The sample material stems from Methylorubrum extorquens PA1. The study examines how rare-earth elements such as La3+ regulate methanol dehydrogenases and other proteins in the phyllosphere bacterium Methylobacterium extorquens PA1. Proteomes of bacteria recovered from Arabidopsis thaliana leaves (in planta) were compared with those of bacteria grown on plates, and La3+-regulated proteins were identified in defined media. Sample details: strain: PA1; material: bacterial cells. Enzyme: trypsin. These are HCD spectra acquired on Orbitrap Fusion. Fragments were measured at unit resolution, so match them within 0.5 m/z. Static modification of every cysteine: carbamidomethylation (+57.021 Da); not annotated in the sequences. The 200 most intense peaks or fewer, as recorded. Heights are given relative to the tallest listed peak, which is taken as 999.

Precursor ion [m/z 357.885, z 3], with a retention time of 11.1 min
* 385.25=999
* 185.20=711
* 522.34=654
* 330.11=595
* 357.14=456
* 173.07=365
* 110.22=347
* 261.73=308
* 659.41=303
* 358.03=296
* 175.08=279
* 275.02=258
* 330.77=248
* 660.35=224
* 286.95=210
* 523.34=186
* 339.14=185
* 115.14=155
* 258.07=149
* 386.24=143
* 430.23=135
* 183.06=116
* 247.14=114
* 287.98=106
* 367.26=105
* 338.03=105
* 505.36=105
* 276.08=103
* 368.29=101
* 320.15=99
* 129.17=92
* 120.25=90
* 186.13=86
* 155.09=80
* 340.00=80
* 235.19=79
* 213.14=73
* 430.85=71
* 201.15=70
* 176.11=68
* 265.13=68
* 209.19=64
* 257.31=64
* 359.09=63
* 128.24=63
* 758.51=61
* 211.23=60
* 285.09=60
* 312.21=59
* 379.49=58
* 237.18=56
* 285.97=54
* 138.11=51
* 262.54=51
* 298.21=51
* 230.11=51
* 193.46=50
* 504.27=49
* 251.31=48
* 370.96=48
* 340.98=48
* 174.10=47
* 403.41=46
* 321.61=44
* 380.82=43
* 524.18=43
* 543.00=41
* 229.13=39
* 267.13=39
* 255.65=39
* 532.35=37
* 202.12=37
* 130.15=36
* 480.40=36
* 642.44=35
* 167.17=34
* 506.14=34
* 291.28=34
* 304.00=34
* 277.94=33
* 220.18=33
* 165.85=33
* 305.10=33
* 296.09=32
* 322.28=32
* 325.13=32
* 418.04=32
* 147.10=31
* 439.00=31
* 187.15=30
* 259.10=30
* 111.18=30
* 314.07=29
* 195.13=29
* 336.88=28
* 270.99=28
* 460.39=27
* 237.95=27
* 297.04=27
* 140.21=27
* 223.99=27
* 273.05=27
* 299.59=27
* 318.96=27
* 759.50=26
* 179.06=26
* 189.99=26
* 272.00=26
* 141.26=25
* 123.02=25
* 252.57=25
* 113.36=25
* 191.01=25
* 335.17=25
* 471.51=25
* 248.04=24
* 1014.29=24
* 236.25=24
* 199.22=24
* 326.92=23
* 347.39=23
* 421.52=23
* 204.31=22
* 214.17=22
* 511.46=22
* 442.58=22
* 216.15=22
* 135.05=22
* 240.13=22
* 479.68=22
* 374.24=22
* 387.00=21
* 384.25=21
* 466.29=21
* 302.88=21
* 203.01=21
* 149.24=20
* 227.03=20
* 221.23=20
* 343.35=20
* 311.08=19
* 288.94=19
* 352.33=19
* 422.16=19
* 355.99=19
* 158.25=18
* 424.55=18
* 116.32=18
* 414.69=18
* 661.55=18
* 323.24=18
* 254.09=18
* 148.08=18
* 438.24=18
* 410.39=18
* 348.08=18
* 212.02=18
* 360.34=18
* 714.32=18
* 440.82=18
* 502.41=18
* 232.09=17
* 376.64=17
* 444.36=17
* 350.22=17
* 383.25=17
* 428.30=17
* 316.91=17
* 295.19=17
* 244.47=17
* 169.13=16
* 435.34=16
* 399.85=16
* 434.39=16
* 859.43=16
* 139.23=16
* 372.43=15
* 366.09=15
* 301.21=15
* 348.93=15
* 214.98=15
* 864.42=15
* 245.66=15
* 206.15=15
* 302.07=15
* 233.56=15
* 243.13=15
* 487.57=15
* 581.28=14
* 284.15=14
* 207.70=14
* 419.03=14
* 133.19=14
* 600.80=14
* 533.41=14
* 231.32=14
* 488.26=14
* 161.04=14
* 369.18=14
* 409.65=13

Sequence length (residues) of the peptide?
Number of residues: 9.

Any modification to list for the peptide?
Modifications to report: none.

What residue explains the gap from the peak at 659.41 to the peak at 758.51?
Peak-to-peak difference 99.10; matches valine (V), residue mass 99.07.

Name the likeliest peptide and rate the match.
1. LVTVHHPIR (0.99)

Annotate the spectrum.
175.08 y1, 385.25 y3, 522.34 y4, 261.73 y4^2, 659.41 y5, 330.11 y5^2, 758.51 y6, 430.23 y7^2, 320.15 y8^3, 213.14 b2, 367.26 y3-18, 185.20 a2, 110.22 H immonium, 386.24 y3+i, 523.34 y4+i, 759.50 y6+i

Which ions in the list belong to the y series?
y1, y3, y4, y5, y6, y7 and y8.

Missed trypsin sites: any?
None present.